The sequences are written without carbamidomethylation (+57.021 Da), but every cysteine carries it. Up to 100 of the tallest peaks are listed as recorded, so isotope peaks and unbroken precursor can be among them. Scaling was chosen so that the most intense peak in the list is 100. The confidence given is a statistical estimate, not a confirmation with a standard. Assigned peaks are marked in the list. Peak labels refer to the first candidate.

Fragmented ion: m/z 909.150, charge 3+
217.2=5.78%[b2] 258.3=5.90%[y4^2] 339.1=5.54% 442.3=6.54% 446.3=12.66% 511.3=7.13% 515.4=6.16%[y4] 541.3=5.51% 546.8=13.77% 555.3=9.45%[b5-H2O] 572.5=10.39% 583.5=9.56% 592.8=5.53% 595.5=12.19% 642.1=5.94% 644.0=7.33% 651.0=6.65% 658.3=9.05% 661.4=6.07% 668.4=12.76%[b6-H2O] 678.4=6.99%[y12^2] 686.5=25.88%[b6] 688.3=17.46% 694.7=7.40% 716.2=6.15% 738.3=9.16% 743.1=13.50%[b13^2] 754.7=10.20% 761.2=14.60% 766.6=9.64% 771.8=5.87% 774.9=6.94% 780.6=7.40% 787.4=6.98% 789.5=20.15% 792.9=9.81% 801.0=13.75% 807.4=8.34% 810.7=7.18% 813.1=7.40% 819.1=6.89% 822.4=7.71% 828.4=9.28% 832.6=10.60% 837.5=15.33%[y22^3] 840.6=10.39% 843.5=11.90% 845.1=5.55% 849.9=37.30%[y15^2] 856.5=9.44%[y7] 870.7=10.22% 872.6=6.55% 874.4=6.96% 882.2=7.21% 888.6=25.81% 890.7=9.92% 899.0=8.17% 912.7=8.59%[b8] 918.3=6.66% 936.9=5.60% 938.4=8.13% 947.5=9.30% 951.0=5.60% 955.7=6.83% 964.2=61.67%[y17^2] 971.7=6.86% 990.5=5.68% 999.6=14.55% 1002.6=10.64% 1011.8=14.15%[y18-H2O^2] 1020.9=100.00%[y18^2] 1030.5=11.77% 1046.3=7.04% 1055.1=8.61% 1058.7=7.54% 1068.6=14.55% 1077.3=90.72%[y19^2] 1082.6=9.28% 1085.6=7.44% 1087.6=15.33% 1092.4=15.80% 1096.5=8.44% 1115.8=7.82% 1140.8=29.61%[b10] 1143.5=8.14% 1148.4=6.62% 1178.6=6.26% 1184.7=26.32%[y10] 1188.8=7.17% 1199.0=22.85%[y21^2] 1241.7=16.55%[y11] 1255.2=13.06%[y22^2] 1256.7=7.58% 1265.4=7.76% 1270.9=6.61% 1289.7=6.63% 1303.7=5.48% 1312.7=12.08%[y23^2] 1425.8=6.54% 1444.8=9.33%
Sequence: TDLDKLIIDLETNGTINPEDAIRR
Estimated confidence: firm
Competing matches: none
Calculated monoisotopic mass: 2724.4294 Da
Matched intensity: 44%
Bond coverage: 14 of 23
Order taken from the database: D4-K5, E11-T12, T15-N17, P18-D20, A21-R24

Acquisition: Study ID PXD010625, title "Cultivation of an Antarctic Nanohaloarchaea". Experimental condition: run type: fraction series; organism: Candidatus Nanohaloarchaeum antarcticus with Halorubrum lacusprofundi (enrichment co-culture); material: cells (whole cell protein extract); extract: SDS-PAGE gel slice, in-gel trypsin digest; fraction: gel slice below 52 kDa. Digestion was done with trypsin. These spectra were measured on Orbitrap Fusion Lumos. The fragment scans are low resolution (about ±0.5 m/z).